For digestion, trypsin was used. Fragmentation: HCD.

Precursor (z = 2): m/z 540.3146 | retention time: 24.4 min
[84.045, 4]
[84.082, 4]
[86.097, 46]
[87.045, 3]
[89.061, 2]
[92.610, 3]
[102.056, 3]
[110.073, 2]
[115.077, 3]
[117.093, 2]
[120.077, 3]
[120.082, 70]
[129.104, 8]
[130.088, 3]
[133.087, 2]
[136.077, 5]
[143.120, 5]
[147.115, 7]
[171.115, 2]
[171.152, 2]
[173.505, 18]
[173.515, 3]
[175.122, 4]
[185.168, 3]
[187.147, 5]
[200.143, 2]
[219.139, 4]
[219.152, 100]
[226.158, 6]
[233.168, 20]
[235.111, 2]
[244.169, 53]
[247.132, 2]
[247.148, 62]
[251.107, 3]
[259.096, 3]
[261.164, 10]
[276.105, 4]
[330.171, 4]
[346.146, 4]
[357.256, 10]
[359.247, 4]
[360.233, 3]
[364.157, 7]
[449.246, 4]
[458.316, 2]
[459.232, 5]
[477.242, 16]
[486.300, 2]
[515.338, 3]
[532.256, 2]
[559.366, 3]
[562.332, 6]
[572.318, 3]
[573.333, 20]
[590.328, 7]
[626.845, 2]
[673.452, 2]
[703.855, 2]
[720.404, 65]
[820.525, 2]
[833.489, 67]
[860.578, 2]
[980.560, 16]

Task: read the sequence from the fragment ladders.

With a charge of 2+, the precursor at m/z 540.3146 amounts to 1078.615 Da as a neutral molecule.

y ladder, read from the C-terminal end, beginning with water plus a proton (19.018):
y1 147.115: +128.097 = K
y2 244.169: +97.054 = P
y3 357.256: +113.087 = L/I
y4 486.300: +129.044 = E
y5 573.333: +87.033 = S
y6 720.404: +147.071 = F
y7 833.489: +113.085 = L/I
y8 980.560: +147.071 = F
End of the y ladder to MH+: 99.06 = V

b series read N-terminus first; origin at a proton (1.007):
b2 247.148: +246.141 = tentatively F + V, order unknown
b3 360.233: +113.085 = L/I

VFIFSELPK, calculated mass 1078.606 Da, is the peptide that was matched. Telling L from I takes more than these masses.

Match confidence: 99%
Fragment annotation: 84.045 = immonium E-H2O, 84.082 = immonium K-NH3, 86.097 = immonium L/I, 102.056 = immonium E, 120.082 = immonium F, 129.104 = y1-H2O+, 130.088 = y1-NH3+, 147.115 = y1+, 219.152 = a2+, 226.158 = y2-H2O+, 233.168 = FI-CO internal, 235.111 = FS internal, 244.169 = y2+, 247.148 = b2+, 261.164 = FI internal, 330.171 = SEL internal, 346.146 = FSE-H2O internal, 357.256 = y3+, 360.233 = b3+, 364.157 = FSE internal, 477.242 = IFSE internal, 486.300 = y4+, 573.333 = y5+, 720.404 = y6+, 833.489 = y7+, 980.560 = y8+